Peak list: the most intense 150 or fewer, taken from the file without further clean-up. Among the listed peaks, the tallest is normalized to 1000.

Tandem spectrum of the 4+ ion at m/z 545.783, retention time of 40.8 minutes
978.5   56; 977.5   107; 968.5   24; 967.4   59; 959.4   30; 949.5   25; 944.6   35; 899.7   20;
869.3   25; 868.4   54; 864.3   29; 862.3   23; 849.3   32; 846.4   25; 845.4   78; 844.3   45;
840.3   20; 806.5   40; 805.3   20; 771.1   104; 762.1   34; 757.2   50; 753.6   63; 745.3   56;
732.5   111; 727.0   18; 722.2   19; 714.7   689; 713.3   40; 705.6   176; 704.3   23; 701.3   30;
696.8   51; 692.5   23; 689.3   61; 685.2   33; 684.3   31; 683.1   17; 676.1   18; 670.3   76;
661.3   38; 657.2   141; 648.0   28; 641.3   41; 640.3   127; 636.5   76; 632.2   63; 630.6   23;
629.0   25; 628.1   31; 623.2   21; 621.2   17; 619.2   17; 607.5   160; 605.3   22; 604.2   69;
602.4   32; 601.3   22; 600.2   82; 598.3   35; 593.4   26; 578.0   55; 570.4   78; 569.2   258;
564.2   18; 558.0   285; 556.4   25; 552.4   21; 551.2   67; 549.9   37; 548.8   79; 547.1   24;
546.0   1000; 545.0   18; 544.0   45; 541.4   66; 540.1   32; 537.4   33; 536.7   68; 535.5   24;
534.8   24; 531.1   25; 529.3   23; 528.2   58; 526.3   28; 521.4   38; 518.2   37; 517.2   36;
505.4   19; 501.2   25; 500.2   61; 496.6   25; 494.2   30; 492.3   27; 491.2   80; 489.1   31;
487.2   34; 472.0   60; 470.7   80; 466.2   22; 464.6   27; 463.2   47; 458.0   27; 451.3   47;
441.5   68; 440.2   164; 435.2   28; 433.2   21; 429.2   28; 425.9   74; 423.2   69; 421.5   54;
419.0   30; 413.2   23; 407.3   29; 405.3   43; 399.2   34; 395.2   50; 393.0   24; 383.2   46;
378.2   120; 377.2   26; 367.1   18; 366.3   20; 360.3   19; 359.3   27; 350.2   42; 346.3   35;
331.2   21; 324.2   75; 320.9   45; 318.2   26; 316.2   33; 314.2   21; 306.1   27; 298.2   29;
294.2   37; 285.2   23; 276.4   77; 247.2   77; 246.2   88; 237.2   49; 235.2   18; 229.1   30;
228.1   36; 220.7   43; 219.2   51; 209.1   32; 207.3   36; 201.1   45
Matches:
  DGTGVRDYIHVVDLAEGHVK	0.99
Mods: none
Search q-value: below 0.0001
Taxon: Bacillus subtilis
Neutral mass: 2179.103 Da
Peak identities: 246.2 is y2+ | 331.2 is b4+ | 383.2 is y3+ | 423.2 is y4-NH3+ | 440.2 is y4+ | 541.4 is precursor-H2O++++ | 548.8 is b10-H2O++ | 558.0 is b10++ | 569.2 is y5+ | 570.4 is y5+ iso1 | 600.2 is b17+++ | 607.5 is b11++ | 640.3 is y6+ | 641.3 is y6+ iso1 | 657.2 is b12++ | 670.3 is y18+++ | 689.3 is y19+++ | 714.7 is b13++ | 771.1 is b14++ | 967.4 is y9+ | 968.5 is y9+ iso1 | 977.5 is b9+ | 978.5 is b9+ iso1

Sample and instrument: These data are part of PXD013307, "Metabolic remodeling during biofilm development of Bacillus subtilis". The sample is from Bacillus subtilis subsp. subtilis NCIB 3610 = ATCC 6051 = DSM 10. Conditions of this sample: strain: NCIB 3610; material: pellicle biofilm cells; time: 32 h. Digested with trypsin. The data were collected using HCD fragmentation. Fragments were measured at unit resolution, so match them within 0.5 m/z.